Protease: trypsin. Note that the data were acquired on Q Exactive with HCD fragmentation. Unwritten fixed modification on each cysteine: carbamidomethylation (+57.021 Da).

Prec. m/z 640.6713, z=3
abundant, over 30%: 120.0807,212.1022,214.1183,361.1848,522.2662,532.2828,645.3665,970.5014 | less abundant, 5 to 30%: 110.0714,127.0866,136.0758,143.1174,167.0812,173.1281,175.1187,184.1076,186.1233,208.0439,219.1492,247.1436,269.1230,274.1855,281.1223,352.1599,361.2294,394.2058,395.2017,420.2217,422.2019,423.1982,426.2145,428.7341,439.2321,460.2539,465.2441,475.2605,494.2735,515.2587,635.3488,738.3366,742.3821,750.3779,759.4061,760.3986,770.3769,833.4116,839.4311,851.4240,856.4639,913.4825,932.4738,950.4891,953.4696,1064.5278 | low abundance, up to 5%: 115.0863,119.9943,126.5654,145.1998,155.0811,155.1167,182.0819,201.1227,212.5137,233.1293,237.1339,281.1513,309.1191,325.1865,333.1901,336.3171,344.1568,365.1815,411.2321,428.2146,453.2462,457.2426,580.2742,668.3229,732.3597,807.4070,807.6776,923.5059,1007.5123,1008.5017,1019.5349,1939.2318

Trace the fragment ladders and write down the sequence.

The precursor at m/z 640.6713 with charge 3+ has a neutral mass of 1918.992 Da.

y ladder from the C-terminus, baseline water + proton = 19.018:
y1 175.1187: +156.1009 = R
y2 274.1855: +99.0668 = V
y4 475.2605: +201.0750 = perhaps N + S (order unknown)
y5 532.2828: +57.0223 = G
y6 645.3665: +113.0837 = L/I
y7 759.4061: +114.0396 = N
y8 856.4639: +97.0578 = P
y9 913.4825: +57.0186 = G
y10 970.5014: +57.0189 = G
Gap between the last y ion and the whole peptide (MH+): 949.50 = a gap of unknown composition

b ladder (N-terminus first), start = proton (1.007):
b ion 423.1982: +422.1909 = a gap of unknown composition
b ion 522.2662: +99.0680 = V
b ion 635.3488: +113.0826 = L/I
b ion 750.3779: +115.0291 = D
b ion 851.4240: +101.0461 = T
b ion 950.4891: +99.0651 = V
b ion 1007.5123: +57.0232 = G
b ion 1064.5278: +57.0155 = G

From these steps alone: (422.1909 Da)VLDTVGGPNLG(201.0750 Da)VR. Read L as L or I.

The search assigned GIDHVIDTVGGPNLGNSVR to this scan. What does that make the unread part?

Gap 422.1909 -> GIDH (422.191)
Gap 201.0750 -> NS (201.075)
The peptide's calculated mass is 1918.986 Da.

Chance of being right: 99%
Marked peaks: 175.12 is y1+, 274.19 is y2+, 475.26 is y4+, 532.28 is y5+, 645.37 is y6+, 759.41 is y7+, 856.46 is y8+, 428.73 is y8++, 913.48 is y9+, 457.24 is y9++, 970.50 is y10+, 423.20 is b4+, 212.10 is b4++, 522.27 is b5+, 635.35 is b6+, 750.38 is b7+, 851.42 is b8+, 426.21 is b8++, 950.49 is b9+, 1007.51 is b10+, 1064.53 is b11+, 515.26 is y5-NH3+, 742.38 is y7-NH3+, 839.43 is y8-NH3+, 420.22 is y8-NH3++, 953.47 is y10-NH3+, 732.36 is b7-H2O+, 833.41 is b8-H2O+, 932.47 is b9-H2O+, 143.12 is a2+, 395.20 is a4+, 494.27 is a5+, 127.09 is int(GP-CO), 155.08 is int(GP), 173.13 is int(TV-CO), 201.12 is int(TV), 214.12 is int(VGG), 237.13 is int(HV), 269.12 is int(GPN), 325.19 is int(PNL), 352.16 is int(DHV), 465.24 is int(IDHV), 110.07 is H immonium